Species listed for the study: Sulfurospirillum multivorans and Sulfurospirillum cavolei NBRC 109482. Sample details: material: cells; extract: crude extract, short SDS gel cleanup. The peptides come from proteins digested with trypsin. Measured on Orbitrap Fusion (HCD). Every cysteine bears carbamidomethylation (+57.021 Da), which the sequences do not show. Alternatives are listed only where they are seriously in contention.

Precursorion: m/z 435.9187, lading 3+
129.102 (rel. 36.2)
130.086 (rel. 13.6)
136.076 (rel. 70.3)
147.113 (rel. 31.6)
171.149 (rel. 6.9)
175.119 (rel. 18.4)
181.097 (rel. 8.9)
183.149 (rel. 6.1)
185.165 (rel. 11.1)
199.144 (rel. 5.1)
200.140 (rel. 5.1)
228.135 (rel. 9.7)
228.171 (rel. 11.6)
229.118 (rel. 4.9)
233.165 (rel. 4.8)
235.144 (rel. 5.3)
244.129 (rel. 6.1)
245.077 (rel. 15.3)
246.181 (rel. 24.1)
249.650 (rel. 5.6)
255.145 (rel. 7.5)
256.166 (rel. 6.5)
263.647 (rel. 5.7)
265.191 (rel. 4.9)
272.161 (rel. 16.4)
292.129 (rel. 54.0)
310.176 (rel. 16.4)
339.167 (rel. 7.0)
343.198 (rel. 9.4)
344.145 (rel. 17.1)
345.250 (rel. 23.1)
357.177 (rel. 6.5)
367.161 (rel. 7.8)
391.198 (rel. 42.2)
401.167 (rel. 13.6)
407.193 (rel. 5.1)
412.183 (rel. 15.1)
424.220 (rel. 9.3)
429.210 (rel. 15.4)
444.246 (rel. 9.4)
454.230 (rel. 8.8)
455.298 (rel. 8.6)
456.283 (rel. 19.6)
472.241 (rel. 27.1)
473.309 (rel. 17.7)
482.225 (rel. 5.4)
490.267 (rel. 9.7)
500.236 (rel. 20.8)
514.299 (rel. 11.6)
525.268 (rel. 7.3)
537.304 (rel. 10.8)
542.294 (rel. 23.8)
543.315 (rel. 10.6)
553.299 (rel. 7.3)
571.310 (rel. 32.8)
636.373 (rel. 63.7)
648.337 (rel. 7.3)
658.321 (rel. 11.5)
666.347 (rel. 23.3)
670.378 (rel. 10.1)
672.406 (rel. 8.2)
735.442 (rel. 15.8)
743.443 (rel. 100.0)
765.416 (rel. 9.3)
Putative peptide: VKDEVVYQVVK, 99%
Modified residues: none
Precursor mass error: +0.2 ppm
Bond coverage: 9 of 10
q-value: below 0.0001
Observed mass: 1304.734 Da
Peak labels:
129.102  y1-18
130.086  y1-17
136.076  imm. Y
147.113  y1
228.171  b2
246.181  y2
310.176  y5-17^2
343.198  b3
344.145  DEV internal
345.250  y3
391.198  VYQ internal
444.246  a4
454.230  b4-18
455.298  y4-18
456.283  y4-17
472.241  b4
473.309  y4
490.267  VVYQ internal
543.315  a5
553.299  b5-18
571.310  b5
636.373  y5
670.378  b6
735.442  y6